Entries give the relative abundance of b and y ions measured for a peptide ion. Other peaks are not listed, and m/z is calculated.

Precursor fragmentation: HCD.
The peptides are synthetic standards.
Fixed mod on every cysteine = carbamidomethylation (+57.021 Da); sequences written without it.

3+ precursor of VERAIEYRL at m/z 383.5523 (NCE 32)
132.102 ; intensité 3 y1
193.113 ; intensité 3 b3++
228.632 ; intensité 3 b4++
229.118 ; intensité 1 b2
288.203 ; intensité 5 y2
385.219 ; intensité 17 b3
451.266 ; intensité 41 y3
456.257 ; intensité 16 b4
460.769 ; intensité 27 y7++
525.291 ; intensité 100 y8++
569.341 ; intensité 6 b5
580.309 ; intensité 44 y4
693.393 ; intensité 8 y5
698.383 ; intensité 1 b6
764.430 ; intensité 17 y6

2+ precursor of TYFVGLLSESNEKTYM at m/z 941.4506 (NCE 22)
150.058 ; intensité 11 y1
265.118 ; intensité 59 b2
313.122 ; intensité 82 y2
412.187 ; intensité 65 b3
414.169 ; intensité 29 y3
511.255 ; intensité 41 b4
542.264 ; intensité 31 y4
568.277 ; intensité 16 b5
671.307 ; intensité 15 y5
681.361 ; intensité 48 b6
734.870 ; intensité 17 b13++
735.861 ; intensité 14 y13++
785.393 ; intensité 81 b14++
794.445 ; intensité 67 b7
809.395 ; intensité 41 y14++
866.925 ; intensité 69 b15++
872.382 ; intensité 43 y7
881.477 ; intensité 15 b8
1001.424 ; intensité 37 y8
1010.519 ; intensité 9 b9
1088.456 ; intensité 100 y9
1097.551 ; intensité 12 b10
1201.541 ; intensité 61 y10
1314.625 ; intensité 14 y11
1340.637 ; intensité 19 b12
1371.646 ; intensité 58 y12
1468.732 ; intensité 21 b13
1470.714 ; intensité 19 y13
1569.780 ; intensité 47 b14
1617.783 ; intensité 4 y14

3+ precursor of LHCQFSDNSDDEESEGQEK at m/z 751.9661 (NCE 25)
147.113 ; intensité 11 y1
251.150 ; intensité 20 b2
276.155 ; intensité 17 y2
339.159 ; intensité 3 y6++
343.658 ; intensité 2 b5++
387.174 ; intensité 4 b6++
403.680 ; intensité 2 y7++
404.214 ; intensité 3 y3
411.181 ; intensité 7 b3
444.687 ; intensité 6 b7++
461.235 ; intensité 56 y4
468.201 ; intensité 5 y8++
501.709 ; intensité 11 b8++
525.715 ; intensité 3 y9++
539.240 ; intensité 21 b4
545.225 ; intensité 33 b9++
583.228 ; intensité 3 y10++
590.278 ; intensité 30 y5
602.738 ; intensité 10 b10++
626.744 ; intensité 3 y11++
660.251 ; intensité 23 b11++
677.310 ; intensité 100 y6
683.766 ; intensité 5 y12++
686.308 ; intensité 47 b5
724.773 ; intensité 19 b12++
741.279 ; intensité 5 y13++
773.340 ; intensité 20 b6
784.795 ; intensité 3 y14++
789.294 ; intensité 12 b13++
806.353 ; intensité 65 y7
832.810 ; intensité 4 b14++
888.367 ; intensité 28 b7
925.842 ; intensité 3 b16++
935.395 ; intensité 29 y8
1002.410 ; intensité 20 b8
1050.422 ; intensité 36 y9
1054.393 ; intensité 4 b18++
1089.442 ; intensité 7 b9
1165.449 ; intensité 27 y10
1204.469 ; intensité 9 b10
1252.481 ; intensité 9 y11
1319.496 ; intensité 7 b11
1448.538 ; intensité 3 b12

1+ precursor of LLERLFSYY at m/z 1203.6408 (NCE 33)
182.081 ; intensité 6 y1
227.175 ; intensité 50 b2
345.145 ; intensité 21 y2
356.218 ; intensité 19 b3
512.319 ; intensité 99 b4
625.403 ; intensité 25 b5
772.472 ; intensité 20 b6
848.430 ; intensité 100 y6
859.504 ; intensité 24 b7
977.473 ; intensité 19 y7
1022.567 ; intensité 52 b8
1090.557 ; intensité 10 y8

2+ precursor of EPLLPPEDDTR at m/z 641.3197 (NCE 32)
175.119 ; intensité 1 y1
227.103 ; intensité 2 b2
276.167 ; intensité 18 y2
340.187 ; intensité 7 b3
366.662 ; intensité 3 y6++
391.194 ; intensité 3 y3
415.188 ; intensité 29 y7++
453.271 ; intensité 6 b4
471.730 ; intensité 1 y8++
506.221 ; intensité 2 y4
550.324 ; intensité 1 b5
576.798 ; intensité 1 y10++
635.263 ; intensité 1 y5
732.316 ; intensité 11 y6
829.369 ; intensité 100 y7
942.453 ; intensité 5 y8
1055.537 ; intensité 3 y9

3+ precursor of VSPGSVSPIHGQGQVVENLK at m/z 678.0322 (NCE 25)
147.113 ; intensité 20 y1
187.108 ; intensité 37 b2
284.160 ; intensité 4 b3
341.182 ; intensité 10 b4
374.240 ; intensité 6 y3
428.214 ; intensité 13 b5
503.282 ; intensité 4 y4
527.282 ; intensité 5 b6
604.823 ; intensité 13 y11++
614.314 ; intensité 10 b7
666.339 ; intensité 16 b14++
709.891 ; intensité 17 y13++
753.407 ; intensité 58 y14++
802.941 ; intensité 24 y15++
846.457 ; intensité 35 y16++
874.968 ; intensité 66 y17++
923.495 ; intensité 100 y18++
967.010 ; intensité 13 y19++
1071.579 ; intensité 13 y10

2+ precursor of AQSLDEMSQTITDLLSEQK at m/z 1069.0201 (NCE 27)
147.113 ; intensité 9 y1
200.103 ; intensité 7 b2
275.171 ; intensité 24 y2
404.214 ; intensité 17 y3
491.246 ; intensité 100 y4
604.330 ; intensité 45 y5
717.414 ; intensité 30 y6
775.329 ; intensité 19 b7
832.441 ; intensité 35 y7
862.361 ; intensité 6 b8
933.489 ; intensité 83 y8
990.420 ; intensité 17 b9
1046.573 ; intensité 38 y9
1091.467 ; intensité 14 b10
1147.620 ; intensité 64 y10
1204.551 ; intensité 11 b11
1275.679 ; intensité 19 y11
1362.711 ; intensité 59 y12
1646.794 ; intensité 7 b15

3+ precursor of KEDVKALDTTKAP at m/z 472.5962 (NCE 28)
116.071 ; intensité 100 y1
187.108 ; intensité 20 y2
258.145 ; intensité 4 b2
336.190 ; intensité 5 b6++
373.172 ; intensité 7 b3
392.732 ; intensité 4 b7++
416.250 ; intensité 6 y4
450.245 ; intensité 6 b8++
472.774 ; intensité 99 y9++
522.308 ; intensité 6 y10++
551.293 ; intensité 2 b10++
579.822 ; intensité 3 y11++
600.335 ; intensité 8 b5
615.340 ; intensité 20 b11++
632.325 ; intensité 8 y6
644.343 ; intensité 10 y12++
650.859 ; intensité 48 b12++
671.372 ; intensité 5 b6
745.409 ; intensité 4 y7
816.446 ; intensité 6 y8
899.483 ; intensité 2 b8
1043.609 ; intensité 2 y10
1101.579 ; intensité 6 b10

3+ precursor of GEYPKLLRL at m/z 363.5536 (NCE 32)
132.102 ; intensité 13 y1
187.071 ; intensité 12 b2
288.203 ; intensité 18 y2
321.737 ; intensité 14 y5++
370.263 ; intensité 67 y6++
401.287 ; intensité 58 y3
451.795 ; intensité 9 y7++
514.371 ; intensité 100 y4
642.466 ; intensité 83 y5
739.519 ; intensité 42 y6